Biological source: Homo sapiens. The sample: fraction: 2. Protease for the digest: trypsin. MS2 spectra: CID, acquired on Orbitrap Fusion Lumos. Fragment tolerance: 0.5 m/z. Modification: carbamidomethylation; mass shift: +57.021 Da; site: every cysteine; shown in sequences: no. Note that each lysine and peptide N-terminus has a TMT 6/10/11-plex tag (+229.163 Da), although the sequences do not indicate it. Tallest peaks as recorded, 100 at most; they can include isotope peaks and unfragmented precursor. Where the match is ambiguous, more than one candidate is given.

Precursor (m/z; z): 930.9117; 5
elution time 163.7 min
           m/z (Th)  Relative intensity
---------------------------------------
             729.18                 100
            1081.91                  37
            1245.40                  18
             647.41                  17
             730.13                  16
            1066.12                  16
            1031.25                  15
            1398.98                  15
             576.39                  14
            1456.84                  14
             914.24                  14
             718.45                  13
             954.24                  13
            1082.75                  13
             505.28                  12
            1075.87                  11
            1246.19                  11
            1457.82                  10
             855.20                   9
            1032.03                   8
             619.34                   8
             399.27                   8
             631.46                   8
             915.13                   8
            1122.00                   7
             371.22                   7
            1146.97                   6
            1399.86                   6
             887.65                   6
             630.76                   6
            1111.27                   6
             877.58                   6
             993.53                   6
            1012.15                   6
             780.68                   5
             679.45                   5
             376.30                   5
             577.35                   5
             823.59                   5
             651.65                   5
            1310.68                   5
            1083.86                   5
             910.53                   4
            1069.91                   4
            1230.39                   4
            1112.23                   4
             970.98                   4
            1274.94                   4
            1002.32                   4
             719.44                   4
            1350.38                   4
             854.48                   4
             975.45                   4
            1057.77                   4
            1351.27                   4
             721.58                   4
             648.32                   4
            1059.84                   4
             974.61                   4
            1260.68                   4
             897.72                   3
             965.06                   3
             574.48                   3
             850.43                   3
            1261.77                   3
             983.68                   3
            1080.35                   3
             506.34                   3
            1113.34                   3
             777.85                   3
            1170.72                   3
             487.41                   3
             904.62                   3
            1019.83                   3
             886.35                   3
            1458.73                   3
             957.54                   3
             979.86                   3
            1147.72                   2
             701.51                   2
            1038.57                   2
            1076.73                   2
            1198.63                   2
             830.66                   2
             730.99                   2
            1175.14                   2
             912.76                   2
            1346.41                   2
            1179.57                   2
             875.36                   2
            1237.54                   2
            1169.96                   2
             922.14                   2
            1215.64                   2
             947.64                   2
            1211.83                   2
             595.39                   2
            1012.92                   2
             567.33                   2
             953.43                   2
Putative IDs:
* KVNFAELPVPPGFPPIPGLESTMGVEEDAVAATLAAAEK (90%)
Mods: only the fixed ones | Precursor mass error: -1.2 ppm | Share of listed intensity explained: 41% | Source protein: Coiled-coil and C2 domain-containing protein 1B (CC2D1B, Q5T0F9) | Species: Homo sapiens | Precursor neutral mass: 4649.522 Da
Peak assignments: {"376.30": "y1", "505.28": "y2", "506.34": "y2 13C", "576.39": "y3", "577.35": "y3 13C", "647.41": "y4", "648.32": "y4 13C", "718.45": "y5", "719.44": "y5 13C", "729.18": "b9++", "947.64": "b4", "1081.91": "b16++", "1147.72": "b6", "1245.40": "y23++", "1398.98": "y26++", "1456.84": "b9", "1457.82": "b9 13C"}